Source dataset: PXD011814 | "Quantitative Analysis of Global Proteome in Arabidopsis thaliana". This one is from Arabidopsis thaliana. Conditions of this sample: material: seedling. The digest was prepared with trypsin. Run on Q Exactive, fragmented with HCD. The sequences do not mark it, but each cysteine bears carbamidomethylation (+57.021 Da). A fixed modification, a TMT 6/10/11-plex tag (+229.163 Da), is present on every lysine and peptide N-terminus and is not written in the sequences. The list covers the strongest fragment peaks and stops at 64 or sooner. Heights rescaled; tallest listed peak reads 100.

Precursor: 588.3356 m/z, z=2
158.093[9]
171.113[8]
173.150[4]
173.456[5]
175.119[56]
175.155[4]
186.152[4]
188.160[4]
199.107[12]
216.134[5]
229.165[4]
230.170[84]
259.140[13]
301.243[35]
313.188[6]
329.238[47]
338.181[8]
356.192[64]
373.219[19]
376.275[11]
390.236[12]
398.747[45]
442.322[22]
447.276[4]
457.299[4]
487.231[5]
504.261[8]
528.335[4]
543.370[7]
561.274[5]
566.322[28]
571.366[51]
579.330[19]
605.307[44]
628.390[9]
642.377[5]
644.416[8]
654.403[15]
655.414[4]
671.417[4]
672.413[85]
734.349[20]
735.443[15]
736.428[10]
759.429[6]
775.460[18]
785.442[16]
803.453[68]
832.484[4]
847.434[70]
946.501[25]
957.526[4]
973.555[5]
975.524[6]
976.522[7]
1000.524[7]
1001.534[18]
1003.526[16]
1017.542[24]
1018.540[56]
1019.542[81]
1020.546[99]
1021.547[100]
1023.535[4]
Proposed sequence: VLETMPTR
Confidence: near certain, 99%
Mods: only the fixed ones
Share of listed intensity explained: 55%
Bond coverage: 6 of 7
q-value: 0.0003
Precursor neutral mass: 1174.657 Da
Labelled peaks:
- 158.093: y1-NH3
- 171.113: int(PT-CO)
- 175.119: y1
- 199.107: int(PT)
- 230.170: tag ion
- 259.140: y2-NH3
- 301.243: a1
- 329.238: b1
- 356.192: y3-NH3
- 373.219: y3
- 442.322: b2
- 487.231: y4-NH3
- 504.261: y4
- 543.370: a3
- 571.366: b3
- 579.330: prec-H2O²⁺
- 605.307: y5
- 644.416: a4
- 654.403: b4-H2O
- 672.413: b4
- 734.349: y6
- 775.460: a5
- 785.442: b5-H2O
- 803.453: b5
- 847.434: y7